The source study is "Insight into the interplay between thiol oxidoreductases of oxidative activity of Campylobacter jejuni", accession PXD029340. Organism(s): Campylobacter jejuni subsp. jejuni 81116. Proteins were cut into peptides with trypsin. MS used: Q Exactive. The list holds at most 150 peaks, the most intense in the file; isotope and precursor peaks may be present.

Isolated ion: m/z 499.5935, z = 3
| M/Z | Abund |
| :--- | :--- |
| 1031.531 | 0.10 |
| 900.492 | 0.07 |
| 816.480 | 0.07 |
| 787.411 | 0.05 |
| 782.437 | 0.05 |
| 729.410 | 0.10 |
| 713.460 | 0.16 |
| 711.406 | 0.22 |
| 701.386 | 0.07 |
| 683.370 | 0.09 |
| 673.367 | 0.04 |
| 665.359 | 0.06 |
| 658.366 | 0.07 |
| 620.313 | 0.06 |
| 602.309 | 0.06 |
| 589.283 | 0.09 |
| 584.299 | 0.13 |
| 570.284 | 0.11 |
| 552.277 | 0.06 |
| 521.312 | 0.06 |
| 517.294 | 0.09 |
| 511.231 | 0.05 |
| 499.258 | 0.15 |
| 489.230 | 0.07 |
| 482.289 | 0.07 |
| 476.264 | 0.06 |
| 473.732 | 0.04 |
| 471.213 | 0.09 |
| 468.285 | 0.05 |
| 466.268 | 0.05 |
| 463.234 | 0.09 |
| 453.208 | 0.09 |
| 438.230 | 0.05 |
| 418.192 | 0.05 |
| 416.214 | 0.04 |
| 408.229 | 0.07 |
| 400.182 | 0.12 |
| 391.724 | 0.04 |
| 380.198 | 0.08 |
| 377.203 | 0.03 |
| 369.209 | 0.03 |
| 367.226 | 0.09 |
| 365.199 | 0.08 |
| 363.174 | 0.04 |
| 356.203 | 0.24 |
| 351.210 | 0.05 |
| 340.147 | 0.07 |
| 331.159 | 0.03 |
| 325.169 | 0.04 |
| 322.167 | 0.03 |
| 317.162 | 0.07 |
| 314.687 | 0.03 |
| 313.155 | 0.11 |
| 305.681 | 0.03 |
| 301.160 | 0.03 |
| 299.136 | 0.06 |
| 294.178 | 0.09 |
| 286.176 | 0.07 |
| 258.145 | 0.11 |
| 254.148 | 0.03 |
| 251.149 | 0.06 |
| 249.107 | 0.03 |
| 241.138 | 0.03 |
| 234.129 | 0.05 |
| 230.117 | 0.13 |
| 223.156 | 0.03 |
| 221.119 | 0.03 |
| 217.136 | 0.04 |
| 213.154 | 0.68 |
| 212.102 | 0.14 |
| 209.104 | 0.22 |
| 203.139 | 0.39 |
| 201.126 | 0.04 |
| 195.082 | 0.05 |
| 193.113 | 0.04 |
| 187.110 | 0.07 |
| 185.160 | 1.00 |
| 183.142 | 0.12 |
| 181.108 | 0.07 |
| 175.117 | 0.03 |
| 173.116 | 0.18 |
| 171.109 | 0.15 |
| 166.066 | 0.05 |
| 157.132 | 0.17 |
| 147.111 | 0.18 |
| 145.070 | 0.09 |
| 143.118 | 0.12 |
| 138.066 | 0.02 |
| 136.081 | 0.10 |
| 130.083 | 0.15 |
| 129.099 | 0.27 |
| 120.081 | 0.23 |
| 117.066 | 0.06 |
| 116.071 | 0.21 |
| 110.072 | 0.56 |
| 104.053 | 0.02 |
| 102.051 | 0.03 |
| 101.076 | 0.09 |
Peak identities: {"147.111": "y(1) +K", "294.178": "y(2) +F", "408.229": "y(3) +N", "521.312": "y(4) +L", "658.366": "y(5) +H", "787.411": "y(6) +E", "900.492": "y(7) +L", "1031.531": "y(8) +M", "620.313": "y(10)++ +AH", "258.145": "b(3) +SGI", "602.309": "b(11)++", "117.066": "a(2)", "104.053": "Imm-M", "110.072": "Imm-H", "120.081": "Imm-F"}
Candidate peptides:
* SGIAHMLEHLNFK (prob. 99%)
Elemental formula: C67H105N19O18S
Calculated mass: 1495.7606 Da
Measured neutral mass: 1495.759 Da
Residues whose order the peaks leave open: S1-I3, A4-H5